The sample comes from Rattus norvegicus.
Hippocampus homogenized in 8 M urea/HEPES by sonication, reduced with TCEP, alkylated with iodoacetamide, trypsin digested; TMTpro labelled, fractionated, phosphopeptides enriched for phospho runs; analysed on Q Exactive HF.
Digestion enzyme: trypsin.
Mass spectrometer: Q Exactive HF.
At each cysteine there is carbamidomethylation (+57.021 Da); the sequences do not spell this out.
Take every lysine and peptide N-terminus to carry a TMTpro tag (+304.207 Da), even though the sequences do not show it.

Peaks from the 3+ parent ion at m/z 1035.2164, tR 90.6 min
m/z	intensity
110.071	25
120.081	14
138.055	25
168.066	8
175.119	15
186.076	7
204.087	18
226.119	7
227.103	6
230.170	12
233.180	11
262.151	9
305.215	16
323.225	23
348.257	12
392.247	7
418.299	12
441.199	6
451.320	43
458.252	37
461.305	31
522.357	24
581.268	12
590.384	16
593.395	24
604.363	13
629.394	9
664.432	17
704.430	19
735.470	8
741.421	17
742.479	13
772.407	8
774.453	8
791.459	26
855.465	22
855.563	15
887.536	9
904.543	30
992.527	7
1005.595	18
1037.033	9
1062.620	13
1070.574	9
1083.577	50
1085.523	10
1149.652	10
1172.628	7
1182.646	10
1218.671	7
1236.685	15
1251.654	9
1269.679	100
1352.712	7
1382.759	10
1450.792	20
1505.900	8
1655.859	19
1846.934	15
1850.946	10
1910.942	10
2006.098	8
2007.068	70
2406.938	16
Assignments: 175.12 is y1 +R, 458.25 is y3 +PW, 772.41 is y6 +SNI, 1070.57 is y9 +GQL, 392.25 is b1 +S, 590.38 is b3 +VV, 704.43 is b4 +N, 791.46 is b5 +S, 904.54 is b6 +I, 1005.60 is b7 +T, 1062.62 is b8 +G, 1149.65 is b9 +S, 1236.69 is b10 +S, 1251.65 is y11-NH3, 1850.95 is y17-NH3, 1218.67 is b10-H2O, 305.22 is cleaved tag
Call: SVVNSITGSSNVGDTLPTGQLSNIPWR (prob. 99%)
Mods: only the fixed ones; Molecular formula: C128[13C]7H220N36[15N]2O45; Error: +0.1 ppm; Bond coverage: 13 of 26; Protein: AP-3 complex subunit mu-1 (Ap3m1, P53676); Location: 142-168